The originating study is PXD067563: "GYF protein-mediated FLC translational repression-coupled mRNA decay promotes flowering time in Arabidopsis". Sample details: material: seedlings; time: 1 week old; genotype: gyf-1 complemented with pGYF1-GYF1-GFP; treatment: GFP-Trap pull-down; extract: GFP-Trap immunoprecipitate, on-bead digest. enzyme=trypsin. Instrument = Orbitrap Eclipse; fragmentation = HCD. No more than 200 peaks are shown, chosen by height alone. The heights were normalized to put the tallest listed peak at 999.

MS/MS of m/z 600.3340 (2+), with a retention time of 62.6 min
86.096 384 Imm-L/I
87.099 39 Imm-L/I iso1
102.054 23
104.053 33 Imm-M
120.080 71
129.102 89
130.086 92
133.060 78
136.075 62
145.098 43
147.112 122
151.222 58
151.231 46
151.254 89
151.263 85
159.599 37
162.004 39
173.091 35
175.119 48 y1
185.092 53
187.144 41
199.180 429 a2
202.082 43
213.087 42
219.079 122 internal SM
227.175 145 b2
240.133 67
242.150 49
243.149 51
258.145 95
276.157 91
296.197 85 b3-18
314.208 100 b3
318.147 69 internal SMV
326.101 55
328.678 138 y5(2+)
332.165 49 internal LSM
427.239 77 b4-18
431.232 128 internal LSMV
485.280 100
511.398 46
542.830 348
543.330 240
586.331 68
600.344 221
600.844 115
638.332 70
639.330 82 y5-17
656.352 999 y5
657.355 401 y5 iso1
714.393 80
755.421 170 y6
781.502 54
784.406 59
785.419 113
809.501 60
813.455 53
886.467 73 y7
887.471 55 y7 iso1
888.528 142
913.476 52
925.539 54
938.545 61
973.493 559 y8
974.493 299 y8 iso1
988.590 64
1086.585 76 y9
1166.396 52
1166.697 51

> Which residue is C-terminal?
Arginine, written R.

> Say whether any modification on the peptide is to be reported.
None to report.

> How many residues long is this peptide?
10 residues.

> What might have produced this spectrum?
ILSMVPPWTR, 99%

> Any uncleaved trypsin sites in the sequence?
No, none.

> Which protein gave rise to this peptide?
Elongator complex protein 3 (HAG3, Q93ZR1), residues 370 to 379; number of other genes with the same peptide: 1.

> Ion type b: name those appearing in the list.
b2 and b3.